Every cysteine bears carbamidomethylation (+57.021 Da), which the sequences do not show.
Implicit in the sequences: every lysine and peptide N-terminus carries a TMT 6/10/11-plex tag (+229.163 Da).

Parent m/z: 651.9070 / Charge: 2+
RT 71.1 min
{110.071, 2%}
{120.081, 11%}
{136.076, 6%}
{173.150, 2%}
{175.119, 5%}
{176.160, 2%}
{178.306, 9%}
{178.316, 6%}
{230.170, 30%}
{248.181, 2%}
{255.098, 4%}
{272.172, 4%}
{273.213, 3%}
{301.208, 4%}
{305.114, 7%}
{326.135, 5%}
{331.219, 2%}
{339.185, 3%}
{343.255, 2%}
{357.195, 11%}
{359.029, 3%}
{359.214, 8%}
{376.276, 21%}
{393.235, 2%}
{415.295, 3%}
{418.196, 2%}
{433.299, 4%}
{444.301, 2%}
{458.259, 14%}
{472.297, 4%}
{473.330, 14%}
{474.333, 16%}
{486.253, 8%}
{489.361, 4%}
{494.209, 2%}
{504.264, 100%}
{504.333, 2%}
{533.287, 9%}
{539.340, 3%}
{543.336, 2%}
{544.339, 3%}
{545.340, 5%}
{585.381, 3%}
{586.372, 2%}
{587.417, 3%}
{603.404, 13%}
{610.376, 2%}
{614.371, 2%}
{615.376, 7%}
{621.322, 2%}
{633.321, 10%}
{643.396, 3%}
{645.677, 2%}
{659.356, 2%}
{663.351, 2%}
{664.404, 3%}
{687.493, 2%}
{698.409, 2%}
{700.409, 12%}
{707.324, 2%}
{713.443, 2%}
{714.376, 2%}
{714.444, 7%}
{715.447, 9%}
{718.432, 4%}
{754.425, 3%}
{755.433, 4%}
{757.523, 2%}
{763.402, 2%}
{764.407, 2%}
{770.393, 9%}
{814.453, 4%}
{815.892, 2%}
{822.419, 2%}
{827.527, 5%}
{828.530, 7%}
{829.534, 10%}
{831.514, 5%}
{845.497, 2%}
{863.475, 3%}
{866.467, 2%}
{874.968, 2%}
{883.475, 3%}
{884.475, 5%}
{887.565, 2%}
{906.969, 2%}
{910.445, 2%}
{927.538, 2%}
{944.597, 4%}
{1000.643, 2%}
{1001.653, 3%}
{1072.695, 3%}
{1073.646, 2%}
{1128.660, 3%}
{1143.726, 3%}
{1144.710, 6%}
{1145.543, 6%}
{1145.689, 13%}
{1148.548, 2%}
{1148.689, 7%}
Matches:
- EILDNLK	0.99
PTMs: only the fixed ones | Elemental formula: C53[13C]8H105N11[15N]2O17 | Calculated monoisotopic mass: 1301.7960 Da | Precursor error: +2.6 ppm | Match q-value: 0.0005 | Order not fixed by the main ion series: none
Peak labels: cleaved tag at 230.170, a1 at 331.219, b1 at 359.214, y1 at 376.276, a2 at 444.301, b2 at 472.297, y2 at 489.361, b3 at 585.381, y3-NH3 at 586.372, y3 at 603.404, parent-NH3++ at 643.396, b4 at 700.409, y4 at 718.432, b5 at 814.453, y5 at 831.514, b6 at 927.538, y6 at 944.597
Probable second peptide in the scan: YYVDLMNR, 2+, precursor 651.84. Ions: y1 at 175.119, y4 at 533.287, b4 at 770.393, b5 at 883.475, y7 at 910.445

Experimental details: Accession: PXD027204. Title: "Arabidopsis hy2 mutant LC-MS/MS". The sample originates from Arabidopsis thaliana. Experimental condition: strain: Col-4; material: seedlings; genotype: wild type; medium: half-strength Murashige and Skoog, 1% sucrose, agar; fraction: 5. The peptides result from digestion with trypsin. The fragmentation method was HCD, and the measurements were made on Orbitrap Fusion Lumos.